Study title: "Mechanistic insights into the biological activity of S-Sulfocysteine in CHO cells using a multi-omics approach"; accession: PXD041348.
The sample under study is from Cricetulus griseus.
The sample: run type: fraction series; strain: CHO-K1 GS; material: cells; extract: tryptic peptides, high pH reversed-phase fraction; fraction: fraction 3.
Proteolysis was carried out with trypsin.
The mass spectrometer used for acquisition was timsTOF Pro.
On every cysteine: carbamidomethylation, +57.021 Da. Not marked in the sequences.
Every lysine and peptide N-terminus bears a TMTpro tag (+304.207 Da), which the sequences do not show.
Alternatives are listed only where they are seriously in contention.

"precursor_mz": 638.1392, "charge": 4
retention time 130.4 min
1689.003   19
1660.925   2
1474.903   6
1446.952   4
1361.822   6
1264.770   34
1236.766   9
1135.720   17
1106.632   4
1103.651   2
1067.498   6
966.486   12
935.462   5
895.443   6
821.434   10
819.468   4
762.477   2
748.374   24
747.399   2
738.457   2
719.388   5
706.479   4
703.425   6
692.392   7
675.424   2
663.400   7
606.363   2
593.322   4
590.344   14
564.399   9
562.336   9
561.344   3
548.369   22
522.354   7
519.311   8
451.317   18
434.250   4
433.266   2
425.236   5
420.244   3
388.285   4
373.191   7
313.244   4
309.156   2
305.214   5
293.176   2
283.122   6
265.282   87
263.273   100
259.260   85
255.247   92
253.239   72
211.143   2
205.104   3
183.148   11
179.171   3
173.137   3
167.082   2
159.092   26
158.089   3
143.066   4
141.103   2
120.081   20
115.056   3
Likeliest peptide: DVAIKEPLVDVVDPK, almost certain, 99%
Precursor error: -0.8 ppm | Source protein: type I protein arginine methyltransferase (Prmt1, A0A8C2MIT8) | Neutral mass: 2548.528 Da
Peak assignments:
1689.003   19 <b10>
1660.925   2 <unassigned>
1474.903   6 <b8>
1446.952   4 <unassigned>
1361.822   6 <b7>
1264.770   34 <b6>
1236.766   9 <unassigned>
1135.720   17 <b5>
1106.632   4 <unassigned>
1103.651   2 <unassigned>
1067.498   6 <unassigned>
966.486   12 <unassigned>
935.462   5 <unassigned>
895.443   6 <unassigned>
821.434   10 <unassigned>
819.468   4 <unassigned>
762.477   2 <unassigned>
748.374   24 <unassigned>
747.399   2 <unassigned>
738.457   2 <unassigned>
719.388   5 <unassigned>
706.479   4 <unassigned>
703.425   6 <b4>
692.392   7 <unassigned>
675.424   2 <unassigned>
663.400   7 <y3>
606.363   2 <unassigned>
593.322   4 <unassigned>
590.344   14 <b3>
564.399   9 <unassigned>
562.336   9 <unassigned>
561.344   3 <unassigned>
548.369   22 <y2>
522.354   7 <unassigned>
519.311   8 <b2>
451.317   18 <y1>
434.250   4 <unassigned>
433.266   2 <unassigned>
425.236   5 <unassigned>
420.244   3 <b1>
388.285   4 <unassigned>
373.191   7 <unassigned>
313.244   4 <unassigned>
309.156   2 <unassigned>
305.214   5 <tag ion>
293.176   2 <unassigned>
283.122   6 <unassigned>
265.282   87 <unassigned>
263.273   100 <unassigned>
259.260   85 <unassigned>
255.247   92 <unassigned>
253.239   72 <unassigned>
211.143   2 <unassigned>
205.104   3 <unassigned>
183.148   11 <unassigned>
179.171   3 <unassigned>
173.137   3 <unassigned>
167.082   2 <unassigned>
159.092   26 <unassigned>
158.089   3 <unassigned>
143.066   4 <unassigned>
141.103   2 <unassigned>
120.081   20 <unassigned>
115.056   3 <unassigned>
Likely interfering peptide: EQADFAIEALAK/3 at m/z 638.69, with y2 522.354, y4 706.479, b4 748.374, b5 895.443, b6 966.486